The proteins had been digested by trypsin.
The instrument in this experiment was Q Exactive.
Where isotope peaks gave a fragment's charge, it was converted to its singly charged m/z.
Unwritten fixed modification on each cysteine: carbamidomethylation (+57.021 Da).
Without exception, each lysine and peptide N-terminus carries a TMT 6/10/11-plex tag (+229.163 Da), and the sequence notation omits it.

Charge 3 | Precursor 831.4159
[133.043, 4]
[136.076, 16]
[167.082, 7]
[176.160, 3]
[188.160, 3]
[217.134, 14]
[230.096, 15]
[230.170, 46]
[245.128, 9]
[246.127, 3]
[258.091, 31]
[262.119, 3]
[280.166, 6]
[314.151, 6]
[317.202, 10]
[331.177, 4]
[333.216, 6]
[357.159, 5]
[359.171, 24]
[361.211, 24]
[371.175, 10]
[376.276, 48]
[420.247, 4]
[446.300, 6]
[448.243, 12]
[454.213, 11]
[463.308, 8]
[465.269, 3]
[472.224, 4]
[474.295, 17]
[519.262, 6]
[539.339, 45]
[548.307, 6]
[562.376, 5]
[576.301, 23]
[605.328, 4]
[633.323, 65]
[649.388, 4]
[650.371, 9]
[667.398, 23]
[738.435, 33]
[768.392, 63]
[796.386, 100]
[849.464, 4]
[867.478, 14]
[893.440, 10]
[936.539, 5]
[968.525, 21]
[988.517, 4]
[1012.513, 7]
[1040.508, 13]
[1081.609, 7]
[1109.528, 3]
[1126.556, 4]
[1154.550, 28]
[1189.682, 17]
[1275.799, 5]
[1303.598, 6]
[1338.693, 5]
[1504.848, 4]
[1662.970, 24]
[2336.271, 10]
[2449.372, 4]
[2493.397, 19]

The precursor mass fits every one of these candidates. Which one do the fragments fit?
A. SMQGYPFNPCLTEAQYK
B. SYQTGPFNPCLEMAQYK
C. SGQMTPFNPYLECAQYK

Pick A, SMQGYPFNPCLTEAQYK.

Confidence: confident
Fragment assignments:
796.386	b5
633.323	b4
768.392	a5
376.276	y1
230.170	whole tag
539.339	y2
738.435	y4
258.091	PC internal
1154.550	b8
359.171	PFN internal
361.211	y4-NH3²⁺
667.398	y3
576.301	b3
968.525	y6
136.076	imm. Y
230.096	PC-CO internal
867.478	y5
217.134	PF-CO internal
1040.508	b7
448.243	b2
317.202	b1
893.440	b6
371.175	PCL internal
650.371	y3-NH3
245.128	PF internal
1081.609	y7
1012.513	a7
548.307	a3
1338.693	y9
849.464	y5-H2O
1126.556	a8
420.247	a2
133.043	imm. C(cam)
605.328	a4
472.224	PCLT internal
649.388	y3-H2O
262.119	FN internal